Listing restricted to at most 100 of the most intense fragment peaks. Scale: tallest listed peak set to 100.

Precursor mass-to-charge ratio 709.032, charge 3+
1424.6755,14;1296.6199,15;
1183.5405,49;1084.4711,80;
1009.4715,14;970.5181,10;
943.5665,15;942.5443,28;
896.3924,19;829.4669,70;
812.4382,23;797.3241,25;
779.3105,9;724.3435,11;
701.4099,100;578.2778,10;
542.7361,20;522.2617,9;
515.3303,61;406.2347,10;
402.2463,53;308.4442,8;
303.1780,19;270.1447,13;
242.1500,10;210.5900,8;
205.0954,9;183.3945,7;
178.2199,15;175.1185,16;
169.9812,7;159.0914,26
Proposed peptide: TSVPHAMTGSDVLQWIVQR
ID confidence: 0.99
Formula: C93H149N27O28S; Intensity explained: 79%; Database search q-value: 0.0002; Protein match: Regulator of G-protein signaling 9 (RGS9, O75916); Protein positions: 44-62; Species: Homo sapiens; Observed mass: 2124.074 Da; Specificity: one end was not made by the enzyme; Order not fixed by the main ion series: T1-H5, A6-M7, T8-D11
Peak labels: y5 (701.4099) | b11 (1084.4711) | y6 (829.4669) | y4 (515.3303) | y3 (402.2463) | b12 (1183.5405) | y7 (942.5443) | W immonium (159.0914) | y6-NH3 (812.4382) | b11 2+ (542.7361) | y2 (303.1780) | y1 (175.1185) | b13 (1296.6199) | b14 (1424.6755) | b3-H2O (270.1447) | b7 (724.3435) | int LQ (242.1500) | b5 (522.2617)

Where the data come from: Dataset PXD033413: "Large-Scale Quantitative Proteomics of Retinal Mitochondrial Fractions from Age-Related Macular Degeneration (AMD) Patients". The origin of the sample is Homo sapiens. Experimental condition: material: retinal pigment epithelium, organelle-enriched fraction; clinical group: early AMD (Minnesota Grading System stage 2). Enzymatic digestion was performed using trypsin. Mass spectrometer: Orbitrap Fusion Lumos.